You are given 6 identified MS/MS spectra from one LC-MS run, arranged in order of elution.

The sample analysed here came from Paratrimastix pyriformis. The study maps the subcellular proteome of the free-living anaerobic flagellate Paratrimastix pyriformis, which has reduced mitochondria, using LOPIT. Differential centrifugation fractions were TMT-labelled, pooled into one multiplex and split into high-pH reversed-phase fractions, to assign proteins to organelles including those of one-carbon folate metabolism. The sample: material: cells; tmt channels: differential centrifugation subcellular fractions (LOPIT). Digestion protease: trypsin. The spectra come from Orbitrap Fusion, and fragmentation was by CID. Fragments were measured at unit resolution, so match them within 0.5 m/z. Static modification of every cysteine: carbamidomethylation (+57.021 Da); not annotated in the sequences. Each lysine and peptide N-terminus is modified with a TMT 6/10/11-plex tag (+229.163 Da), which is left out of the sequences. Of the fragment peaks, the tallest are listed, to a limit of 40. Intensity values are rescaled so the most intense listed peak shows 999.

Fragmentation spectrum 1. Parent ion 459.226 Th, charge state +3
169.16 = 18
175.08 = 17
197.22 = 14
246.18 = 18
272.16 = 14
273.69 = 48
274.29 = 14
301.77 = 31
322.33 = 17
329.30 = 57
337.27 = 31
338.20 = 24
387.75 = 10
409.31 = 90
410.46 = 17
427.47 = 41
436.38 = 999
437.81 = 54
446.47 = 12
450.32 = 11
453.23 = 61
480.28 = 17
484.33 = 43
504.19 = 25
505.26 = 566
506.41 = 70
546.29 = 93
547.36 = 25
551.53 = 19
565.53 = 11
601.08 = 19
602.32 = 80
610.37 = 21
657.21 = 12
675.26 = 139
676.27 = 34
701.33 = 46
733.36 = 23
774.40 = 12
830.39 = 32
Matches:
* CDPVEHYAR: secure
Mods: only the fixed ones
Order not shown by the fragments: C1-D2, Y7-R9
Fragment matches: 409.31 y3; 546.29 y4; 273.69 y4++; 675.26 y5; 774.40 y6; 436.38 y7++; 505.26 b2; 602.32 b3; 701.33 b4; 830.39 b5; 484.33 b6++; 410.46 y3 isotope; 506.41 b2 isotope; 547.36 y4 isotope; 676.27 y5 isotope

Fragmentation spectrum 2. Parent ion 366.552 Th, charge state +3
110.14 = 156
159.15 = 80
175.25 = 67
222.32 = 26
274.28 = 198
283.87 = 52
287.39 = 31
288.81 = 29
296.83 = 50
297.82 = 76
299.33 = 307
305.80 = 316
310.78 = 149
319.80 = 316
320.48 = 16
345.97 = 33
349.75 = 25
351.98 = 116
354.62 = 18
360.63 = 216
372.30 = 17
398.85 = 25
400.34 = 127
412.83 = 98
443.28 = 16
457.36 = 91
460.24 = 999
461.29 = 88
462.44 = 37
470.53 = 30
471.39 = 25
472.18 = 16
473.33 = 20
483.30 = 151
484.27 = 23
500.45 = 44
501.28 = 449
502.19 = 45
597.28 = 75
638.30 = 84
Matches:
* GLTHWVR: secure
Mods: only the fixed ones
Order not shown by the fragments: G1-L2
Fragment matches: 175.25 y1; 274.28 y2; 460.24 y3; 597.28 y4; 299.33 y4++; 349.75 y5++; 400.34 b2; 501.28 b3; 638.30 b4; 319.80 b4++; 412.83 b5++; 483.30 b3-H2O; 310.78 b4-H2O++; 473.33 a3; 360.63 parent-H2O+++; 110.14 immonium H; 159.15 immonium W; 461.29 y3 isotope; 484.27 b3-H2O isotope; 502.19 b3 isotope

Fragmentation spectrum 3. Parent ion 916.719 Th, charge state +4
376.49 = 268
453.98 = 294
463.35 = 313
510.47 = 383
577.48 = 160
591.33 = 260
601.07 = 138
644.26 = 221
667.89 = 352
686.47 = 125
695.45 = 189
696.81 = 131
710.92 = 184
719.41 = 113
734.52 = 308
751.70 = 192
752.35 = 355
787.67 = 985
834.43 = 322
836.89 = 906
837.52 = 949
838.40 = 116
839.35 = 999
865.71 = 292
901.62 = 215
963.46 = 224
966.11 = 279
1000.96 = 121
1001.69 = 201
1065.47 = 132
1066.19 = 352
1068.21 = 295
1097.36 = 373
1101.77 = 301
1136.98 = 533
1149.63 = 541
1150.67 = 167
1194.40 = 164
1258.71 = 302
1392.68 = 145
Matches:
* VLQGHAALPDSALAVGAEAEAANEGEEDQQSK: secure
Mods: only the fixed ones
Order not shown by the fragments: V1-A7, P9-A12, A17-A19, N23-E24, G25-E26, S31-K32
Fragment matches: 463.35 y2; 591.33 y3; 719.41 y4; 834.43 y5; 963.46 y6; 1149.63 y8; 1392.68 y10; 696.81 y10++; 453.98 b7++; 510.47 b8++; 695.45 b12++; 752.35 b13++; 787.67 b14++; 836.89 b15++; 865.71 b16++; 1000.96 b19++; 1065.47 b20++; 1136.98 b22++; 1150.67 y8 isotope

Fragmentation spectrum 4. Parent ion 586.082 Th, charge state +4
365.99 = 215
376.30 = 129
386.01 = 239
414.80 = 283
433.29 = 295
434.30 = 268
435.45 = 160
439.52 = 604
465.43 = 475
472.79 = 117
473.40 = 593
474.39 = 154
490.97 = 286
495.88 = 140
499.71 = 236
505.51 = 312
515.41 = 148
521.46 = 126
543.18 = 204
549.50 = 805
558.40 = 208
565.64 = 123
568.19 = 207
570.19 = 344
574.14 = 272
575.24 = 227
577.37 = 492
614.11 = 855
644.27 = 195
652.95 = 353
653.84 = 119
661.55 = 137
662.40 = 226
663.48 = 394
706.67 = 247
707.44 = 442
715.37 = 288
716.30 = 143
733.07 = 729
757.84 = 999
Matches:
* ETLAAITSVVHIPCM(+15.99)PK: secure
Mods: oxidation on M15
Order not shown by the fragments: E1-A4, T7-S8, V10-H11, P13-M15
Fragment matches: 376.30 y1; 473.40 y2; 495.88 y6++; 614.11 y8++; 663.48 y9++; 757.84 y11++; 505.51 y11+++; 644.27 b4; 715.37 b5; 558.40 b9++; 733.07 b12++; 549.50 b9-H2O++; 474.39 y2 isotope; 716.30 b5 isotope

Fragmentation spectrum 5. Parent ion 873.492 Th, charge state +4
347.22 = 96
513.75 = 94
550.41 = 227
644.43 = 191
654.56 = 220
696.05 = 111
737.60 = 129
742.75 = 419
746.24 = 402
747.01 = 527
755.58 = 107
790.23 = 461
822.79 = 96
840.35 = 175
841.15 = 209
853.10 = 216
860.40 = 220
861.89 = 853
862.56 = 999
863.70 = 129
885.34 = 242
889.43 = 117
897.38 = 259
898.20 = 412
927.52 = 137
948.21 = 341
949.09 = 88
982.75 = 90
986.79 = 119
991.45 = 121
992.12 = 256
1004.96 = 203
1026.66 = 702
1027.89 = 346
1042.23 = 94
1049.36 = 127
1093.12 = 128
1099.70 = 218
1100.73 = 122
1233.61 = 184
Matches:
* LTTVPSVVPIATTSTAPAAPGETPLGICLVATR: probable
Mods: only the fixed ones
Order not shown by the fragments: L1-V4, P5-V7, P9-A11, P17-A19, P20-T23, P24-L25, G26-V30, A31-R33
Fragment matches: 347.22 y3; 889.43 y8; 1099.70 y10; 550.41 y10++; 742.75 y14++; 861.89 y17++; 897.38 y18++; 948.21 y19++; 991.45 y20++; 1042.23 y21++; 1233.61 y25++; 644.43 b4; 927.52 b7; 1026.66 b8; 654.56 b11++; 755.58 b13++; 885.34 b16++; 1004.96 b19++; 853.10 y17-H2O++; 982.75 y20-H2O++; 1100.73 y10 isotope

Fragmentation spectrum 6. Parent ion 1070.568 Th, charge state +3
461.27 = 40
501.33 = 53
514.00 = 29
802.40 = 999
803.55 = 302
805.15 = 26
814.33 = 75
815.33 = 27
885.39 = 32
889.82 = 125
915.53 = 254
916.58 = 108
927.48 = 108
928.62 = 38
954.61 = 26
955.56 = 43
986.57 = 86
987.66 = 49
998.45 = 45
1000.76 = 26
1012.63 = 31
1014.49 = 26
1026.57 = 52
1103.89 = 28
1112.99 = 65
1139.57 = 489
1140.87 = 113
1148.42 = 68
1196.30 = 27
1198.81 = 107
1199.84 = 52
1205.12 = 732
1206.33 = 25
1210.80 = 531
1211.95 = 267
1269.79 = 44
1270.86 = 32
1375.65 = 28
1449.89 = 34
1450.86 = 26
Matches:
* AAEPAASQALAPAASQIMDISALPMLTQGR: probable
Mods: only the fixed ones
Order not shown by the fragments: A1-E3, P4-Q8, P12-A14, S15-I17, M18-D19, I20-S21, P24-L26, T27-R30
Fragment matches: 461.27 y4; 802.40 y7; 915.53 y8; 986.57 y9; 1000.76 y19++; 501.33 b3; 955.56 b8; 1026.57 b9; 1139.57 b10; 1210.80 b11; 1449.89 b14; 889.82 b17++; 1012.63 b19++; 1205.12 b23++; 927.48 a8; 803.55 y7 isotope; 987.66 y9 isotope; 1211.95 b11 isotope; 1450.86 b14 isotope